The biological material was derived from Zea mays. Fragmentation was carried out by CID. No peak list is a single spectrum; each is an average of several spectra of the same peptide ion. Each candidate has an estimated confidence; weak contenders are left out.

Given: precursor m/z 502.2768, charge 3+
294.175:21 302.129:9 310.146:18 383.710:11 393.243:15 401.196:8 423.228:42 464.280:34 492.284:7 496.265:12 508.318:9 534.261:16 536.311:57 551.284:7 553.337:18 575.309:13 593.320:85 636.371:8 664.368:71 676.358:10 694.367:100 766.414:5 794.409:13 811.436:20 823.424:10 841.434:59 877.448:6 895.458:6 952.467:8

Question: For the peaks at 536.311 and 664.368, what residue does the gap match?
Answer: Measured gap 128.057 versus residue mass 128.059: a match to glutamine (Q).

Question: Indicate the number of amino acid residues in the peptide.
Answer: Number of residues: 13.

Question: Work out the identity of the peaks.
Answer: 294.175 (y2), 302.129 (internal TEA), 310.146 (b3), 393.243 (y3), 401.196 (internal TEAV), 423.228 (b4), 464.280 (y4), 492.284 (internal HLLQ), 496.265 (prec-H2O+++), 508.318 (a5), 536.311 (b5), 575.309 (y5-H2O), 593.320 (y5), 636.371 (a6), 664.368 (b6), 676.358 (y6-H2O), 694.367 (y6), 794.409 (b7-NH3), 811.436 (b7), 823.424 (y7-H2O), 841.434 (y7), 895.458 (b8-NH3), 952.467 (y8-NH3)

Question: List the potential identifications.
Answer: ATHLLQFTEAVFK
Estimated confidence: confident
Also possible: nothing close

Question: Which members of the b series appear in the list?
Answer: b3, b4, b5, b6 and b7.